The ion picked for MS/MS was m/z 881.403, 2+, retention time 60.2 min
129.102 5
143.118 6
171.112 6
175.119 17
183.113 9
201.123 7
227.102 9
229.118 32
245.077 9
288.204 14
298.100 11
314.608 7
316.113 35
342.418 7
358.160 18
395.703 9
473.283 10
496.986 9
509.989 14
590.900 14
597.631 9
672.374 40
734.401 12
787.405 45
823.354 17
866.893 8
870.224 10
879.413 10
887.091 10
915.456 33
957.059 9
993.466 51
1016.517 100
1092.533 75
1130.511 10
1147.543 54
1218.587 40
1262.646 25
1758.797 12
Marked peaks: 175.119: y(1) +R, 288.204: y(2) +L, 473.283: y(4) +NA, 672.374: y(6) +AQ, 787.405: y(7) +D, 915.456: y(8) +Q, 1016.517: y(9) +T, 1147.543: y(10) +M, 1218.587: y(11) +A, 229.118: b(2) +LD, 358.160: b(3) +E, 201.123: a(2), 245.077: internal DE, 316.113: internal DEA
Top candidate: LDEADAMTQDAQNALR (0.99)
Monoisotopic mass: 1760.7999 Da
Share of listed intensity explained: 55%
Species: Homo sapiens
Observed mass: 1760.791 Da

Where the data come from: In terms of species, the sample is from Homo sapiens. Acquired with HCD fragmentation.